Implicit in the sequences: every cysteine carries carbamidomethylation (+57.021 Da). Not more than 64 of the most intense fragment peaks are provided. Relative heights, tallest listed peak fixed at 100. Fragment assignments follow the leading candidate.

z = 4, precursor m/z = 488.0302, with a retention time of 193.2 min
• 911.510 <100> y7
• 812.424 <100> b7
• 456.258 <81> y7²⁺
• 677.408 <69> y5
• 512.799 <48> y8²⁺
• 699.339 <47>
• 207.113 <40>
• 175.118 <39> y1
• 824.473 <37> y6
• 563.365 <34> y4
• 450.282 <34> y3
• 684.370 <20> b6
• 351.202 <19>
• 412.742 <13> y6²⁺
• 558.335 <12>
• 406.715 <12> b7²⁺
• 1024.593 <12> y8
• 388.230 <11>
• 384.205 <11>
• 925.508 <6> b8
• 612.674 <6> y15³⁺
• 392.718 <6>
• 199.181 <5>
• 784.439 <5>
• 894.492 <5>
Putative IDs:
1) LGIRDEQLLSFNLFKR, 99%
Calculated mass: 1948.0894 Da | Mass error: +1.2 ppm | Explained intensity: 79% | Cleavages seen: 10 of 15 | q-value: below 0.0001 | From protein: FAD-dependent protein C-terminal domain-containing protein (PP_1134, Q88NS1) | Protein's organism: Pseudomonas putida | Neutral mass: 1948.092 Da | Order taken from the database: G2-E6, F14-K15

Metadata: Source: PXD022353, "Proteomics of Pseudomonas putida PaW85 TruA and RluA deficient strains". The sample material stems from Pseudomonas putida KT2440. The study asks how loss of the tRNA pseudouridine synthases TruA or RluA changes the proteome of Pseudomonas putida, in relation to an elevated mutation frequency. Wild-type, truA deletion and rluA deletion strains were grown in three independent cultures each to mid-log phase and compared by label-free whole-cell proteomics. Conditions of this sample: strain: PaW85 (KT2440 isogenic); material: whole cells; genotype: rluA deletion; medium: M9 glucose + casamino acids; time: mid-log phase. The sample was digested using trypsin. Analysis was carried out on LTQ Orbitrap XL.